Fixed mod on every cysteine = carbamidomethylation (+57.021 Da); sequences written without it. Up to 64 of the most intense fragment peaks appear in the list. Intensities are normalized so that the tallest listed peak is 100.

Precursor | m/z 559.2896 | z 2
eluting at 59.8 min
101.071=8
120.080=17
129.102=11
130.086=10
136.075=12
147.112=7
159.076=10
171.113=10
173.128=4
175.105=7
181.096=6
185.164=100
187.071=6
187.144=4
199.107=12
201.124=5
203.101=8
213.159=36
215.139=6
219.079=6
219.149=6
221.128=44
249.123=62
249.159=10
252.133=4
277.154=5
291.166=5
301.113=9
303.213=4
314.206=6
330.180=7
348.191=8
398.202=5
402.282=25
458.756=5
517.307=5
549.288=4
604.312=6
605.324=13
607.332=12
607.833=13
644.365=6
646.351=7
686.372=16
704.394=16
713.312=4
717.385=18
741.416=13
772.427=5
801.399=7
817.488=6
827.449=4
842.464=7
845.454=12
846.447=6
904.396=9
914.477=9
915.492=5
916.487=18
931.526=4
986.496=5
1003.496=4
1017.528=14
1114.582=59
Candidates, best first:
* DANLVNSLSGK - fairly high
Modifications: none; Chemical formula: C46H80N14O18; Theoretical neutral mass: 1116.5775 Da; Mass error: -11.5 ppm; Explained intensity: 14%; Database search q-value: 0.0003; Residues whose order the peaks leave open: D1-A2, N6-L8, S9-G10
Peak assignments: 704.394: y_7, 686.372: y_7-H2O, 605.324: y_6, 129.102: y_1-H2O, 130.086: y_1-NH3, 159.076: a_2, 301.113: b_3, 147.112: y_1, 187.071: b_2, 817.488: y_8, 291.166: y_3, 931.526: y_9
Further peaks fit a co-eluting peptide: LVTFVPTAQAEDVRK (3+, m/z 558.65): 213.159: b_2, 303.213: y_2, 314.206: b_3, 402.282: y_3, 517.307: y_4, 646.351: y_5, 717.385: y_6, 916.487: y_8, 1017.528: y_9, 1114.582: y_10

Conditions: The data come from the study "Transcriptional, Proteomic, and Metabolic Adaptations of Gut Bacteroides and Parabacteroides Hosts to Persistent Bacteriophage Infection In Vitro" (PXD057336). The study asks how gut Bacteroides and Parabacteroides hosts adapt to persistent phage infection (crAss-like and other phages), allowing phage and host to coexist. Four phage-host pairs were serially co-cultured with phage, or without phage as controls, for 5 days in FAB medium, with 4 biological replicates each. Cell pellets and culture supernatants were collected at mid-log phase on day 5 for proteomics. For digestion, trypsin was used. Mass spectrometer: Orbitrap Exploris 480. Fragmentation method: HCD.